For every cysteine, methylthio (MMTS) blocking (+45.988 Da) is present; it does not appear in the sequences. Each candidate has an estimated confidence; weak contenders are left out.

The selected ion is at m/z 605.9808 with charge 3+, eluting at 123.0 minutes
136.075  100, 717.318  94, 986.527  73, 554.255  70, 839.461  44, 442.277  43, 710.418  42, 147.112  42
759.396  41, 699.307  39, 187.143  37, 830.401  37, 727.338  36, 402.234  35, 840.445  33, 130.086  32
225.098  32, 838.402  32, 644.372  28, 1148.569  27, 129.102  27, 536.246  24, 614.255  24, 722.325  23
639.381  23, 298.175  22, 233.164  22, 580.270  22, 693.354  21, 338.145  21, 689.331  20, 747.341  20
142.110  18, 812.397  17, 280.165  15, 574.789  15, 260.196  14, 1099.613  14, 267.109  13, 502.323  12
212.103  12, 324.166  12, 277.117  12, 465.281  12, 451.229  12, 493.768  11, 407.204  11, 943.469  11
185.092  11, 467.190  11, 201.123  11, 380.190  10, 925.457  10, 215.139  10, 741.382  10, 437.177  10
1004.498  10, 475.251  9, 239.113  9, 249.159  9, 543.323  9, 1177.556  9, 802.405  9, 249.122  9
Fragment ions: 136.075 immonium Y | 717.318 b6+ | 986.527 y8+ | 554.255 b5+ | 839.461 y7+ | 710.418 y6+ | 147.112 y1+ | 699.307 b6-H2O+ | 187.143 y3++ | 830.401 b7+ | 130.086 y1-NH3+ | 225.098 b2+ | 129.102 y1-H2O+ | 536.246 b5-H2O+ | 722.325 b12++ | 639.381 y5+ | 580.270 b10-H2O++ | 338.145 EAH internal | 812.397 b7-H2O+ | 260.196 y2+ | 1099.613 y9+ | 267.109 HE internal | 502.323 y4+ | 324.166 b3+ | 277.117 FE internal | 451.229 AHEI internal | 493.768 y8++ | 407.204 b4-H2O+ | 467.190 EAHE internal | 201.123 VT internal | 380.190 HEI internal | 239.113 HE-CO internal | 1177.556 b10+ | 802.405 a7+ | 249.122 FE-CO internal
Shortlist:
1. HSVTEYIFEAHEIIK, probability 0.99
Modifications: none | Monoisotopic mass: 1814.9203 Da | Precursor error: +0.1 ppm | Cleavages seen: 12 of 14 | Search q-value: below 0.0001 | Protein match: Cell division control protein 53 (CDC53, Q12018) | Location: 247-261

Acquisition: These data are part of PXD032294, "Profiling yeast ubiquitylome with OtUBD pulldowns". Origin (species): Saccharomyces cerevisiae. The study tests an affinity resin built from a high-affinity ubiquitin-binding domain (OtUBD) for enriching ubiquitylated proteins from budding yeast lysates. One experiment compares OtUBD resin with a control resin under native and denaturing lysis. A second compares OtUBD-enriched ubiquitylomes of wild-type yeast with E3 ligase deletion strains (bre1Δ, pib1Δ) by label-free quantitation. Conditions of this sample: material: whole cell lysate, affinity pulldown eluate; medium: YPD; time: mid-exponential phase. Protease for the digest: trypsin. MS instrument: Q Exactive.